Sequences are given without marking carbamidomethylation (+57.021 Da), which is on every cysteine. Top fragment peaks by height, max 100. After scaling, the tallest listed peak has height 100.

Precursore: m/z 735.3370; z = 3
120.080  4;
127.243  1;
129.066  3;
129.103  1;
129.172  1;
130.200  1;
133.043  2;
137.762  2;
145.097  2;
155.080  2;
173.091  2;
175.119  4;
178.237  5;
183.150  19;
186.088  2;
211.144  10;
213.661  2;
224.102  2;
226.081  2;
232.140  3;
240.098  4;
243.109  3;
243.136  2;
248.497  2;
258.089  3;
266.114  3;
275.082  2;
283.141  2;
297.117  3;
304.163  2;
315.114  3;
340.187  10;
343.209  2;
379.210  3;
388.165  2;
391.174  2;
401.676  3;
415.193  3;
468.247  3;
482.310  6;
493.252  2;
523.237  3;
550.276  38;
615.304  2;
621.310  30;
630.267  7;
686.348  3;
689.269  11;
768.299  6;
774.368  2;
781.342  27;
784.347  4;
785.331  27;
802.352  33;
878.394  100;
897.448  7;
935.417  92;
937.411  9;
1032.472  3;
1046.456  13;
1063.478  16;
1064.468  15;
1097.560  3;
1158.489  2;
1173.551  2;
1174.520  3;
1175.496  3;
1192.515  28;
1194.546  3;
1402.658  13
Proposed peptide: TANQCNLPIEQGPCAGNFGR (99%)
Modified residues: only the fixed ones; Precursor error: -0.3 ppm; Share of listed intensity explained: 83%; Precursor neutral mass: 2202.989 Da; Residues the ladder does not order: T1-A2, N3-Q4, C5-N6, P8-I9
Marked peaks: {"y1": 175.119, "y2": 232.140, "y3": 379.210, "y4": 493.252, "y5": 550.276, "y6": 621.310, "y7": 781.342, "y7^2+": 391.174, "y8": 878.394, "y9": 935.417, "y10": 1063.478, "y11": 1192.515, "y13": 1402.658, "b2": 173.091, "b4": 415.193, "b6": 689.269, "b7": 802.352, "y10-17": 1046.456, "y11-18": 1174.520, "y11-17": 1175.496, "b2-18": 155.080, "b7-18": 784.347, "b7-17": 785.331, "a2": 145.097, "int. AG": 129.066, "int. LP-28": 183.150, "int. AN": 186.088, "int. LP": 211.144, "int. NQ": 243.109, "int. IE": 243.136, "int. PC": 258.089, "int. CN": 275.082, "int. QGP": 283.141, "int. GPC": 315.114, "int. PIE": 340.187, "int. CNL": 388.165, "int. PIEQ": 468.247, "F immonium": 120.080, "C(cam) immonium": 133.043}

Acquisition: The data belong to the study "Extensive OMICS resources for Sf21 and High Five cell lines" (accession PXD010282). Species in the dataset: Spodoptera frugiperda and Trichoplusia ni. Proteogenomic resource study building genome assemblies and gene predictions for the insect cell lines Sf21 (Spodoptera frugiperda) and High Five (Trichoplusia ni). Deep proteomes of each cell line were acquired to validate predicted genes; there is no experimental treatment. Sample conditions: strain: High Five; material: cells; extract: tryptic peptides, high pH reversed-phase prefractionated; method: MaxQuant Andromeda peak list, HCD FTMS. The sample was digested using trypsin. Charge deconvolution was applied to those fragments whose charge was readable.